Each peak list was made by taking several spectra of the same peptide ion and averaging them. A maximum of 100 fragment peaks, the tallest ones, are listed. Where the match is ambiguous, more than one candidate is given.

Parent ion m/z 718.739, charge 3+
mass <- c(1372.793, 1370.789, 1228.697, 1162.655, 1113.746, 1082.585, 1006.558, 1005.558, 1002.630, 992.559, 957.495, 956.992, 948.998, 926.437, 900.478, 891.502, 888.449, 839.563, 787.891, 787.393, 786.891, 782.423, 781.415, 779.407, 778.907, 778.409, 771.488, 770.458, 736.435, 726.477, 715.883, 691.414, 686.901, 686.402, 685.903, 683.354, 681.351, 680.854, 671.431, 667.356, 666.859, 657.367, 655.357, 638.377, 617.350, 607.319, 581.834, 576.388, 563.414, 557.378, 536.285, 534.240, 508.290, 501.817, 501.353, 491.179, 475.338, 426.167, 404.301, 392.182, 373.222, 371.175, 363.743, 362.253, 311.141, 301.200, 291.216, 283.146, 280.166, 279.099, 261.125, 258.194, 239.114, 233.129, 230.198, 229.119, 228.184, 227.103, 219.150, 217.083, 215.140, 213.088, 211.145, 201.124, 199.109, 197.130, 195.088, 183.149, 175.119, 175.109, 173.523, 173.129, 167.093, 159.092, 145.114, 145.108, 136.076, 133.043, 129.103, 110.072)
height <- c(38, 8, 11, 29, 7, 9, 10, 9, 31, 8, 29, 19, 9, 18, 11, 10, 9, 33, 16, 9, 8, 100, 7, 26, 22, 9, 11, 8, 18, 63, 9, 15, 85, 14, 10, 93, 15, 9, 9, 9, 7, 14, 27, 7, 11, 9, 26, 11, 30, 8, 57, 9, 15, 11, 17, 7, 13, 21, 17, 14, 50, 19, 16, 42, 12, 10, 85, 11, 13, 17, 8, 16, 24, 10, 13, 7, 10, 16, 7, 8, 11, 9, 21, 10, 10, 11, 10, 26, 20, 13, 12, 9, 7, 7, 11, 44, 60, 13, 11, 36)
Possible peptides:
#1 [iTRAQ4plex]-IDYFVPLC[Carbamidomethyl]YIYK[iTRAQ4plex]K[iTRAQ4plex]: 99%
Molecular formula: C97[13C]9H160N19[15N]3O23S
Matched intensity: 58%
Annotated peaks: 291.22 y1+, 563.41 y2+, 726.48 y3+, 363.74 y3++, 839.56 y4+, 1002.63 y5+, 501.82 y5++, 1162.66 y6+, 581.83 y6++, 638.38 y7++, 1372.79 y8+, 686.90 y8++, 736.44 y9++, 891.50 y11++, 258.19 b1+, 373.22 b2+, 536.29 b3+, 683.35 b4+, 782.42 b5+, 992.56 b7+, 230.20 a1+, 508.29 a3+, 655.36 a4+, 183.15 internal-PL-CO, 197.13 internal-VP, 211.15 internal-PL, 279.10 internal-DY, 283.15 internal-YF-CO, 311.14 internal-YF, 371.18 internal-PLC[Carbamidomethyl], 426.17 internal-DYF, 534.24 internal-PLC[Carbamidomethyl]Y, 133.04 immonium C(cam), 136.08 immonium Y, 145.11 whole tag

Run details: The sample comes from Plasmodium falciparum. Fragmented using HCD.